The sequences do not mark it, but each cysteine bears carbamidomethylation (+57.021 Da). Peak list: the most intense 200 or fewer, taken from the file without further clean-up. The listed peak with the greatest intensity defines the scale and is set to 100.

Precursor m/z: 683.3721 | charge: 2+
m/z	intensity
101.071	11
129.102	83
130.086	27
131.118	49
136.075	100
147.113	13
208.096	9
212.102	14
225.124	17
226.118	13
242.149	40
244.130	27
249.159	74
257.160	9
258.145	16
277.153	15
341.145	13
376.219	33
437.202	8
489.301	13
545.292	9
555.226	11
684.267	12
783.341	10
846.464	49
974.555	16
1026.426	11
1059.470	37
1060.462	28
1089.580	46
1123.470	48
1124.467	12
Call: YLDKTQQLTQK [0.99]
Modifications: none
Monoisotopic mass: 1364.7300 Da
Mass error: -0.2 ppm
Bond coverage: 6 of 10
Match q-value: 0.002
Order not fixed by the main ion series: Y1-L2, T5-Q7, T9-Q10
Assignments:
  147.11 y1
  376.22 y3
  489.30 y4
  846.46 y7
  974.56 y8
  1089.58 y9
  545.29 y9²⁺
  277.15 b2
  129.10 y1-H2O
  130.09 y1-NH3
  257.16 y2-H2O
  258.15 y2-NH3
  249.16 a2
  242.15 internal QL
  244.13 internal DK
  101.07 immonium Q
  136.08 immonium Y

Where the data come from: Protein cleavage by trypsin. Instrument of acquisition: Q Exactive Plus.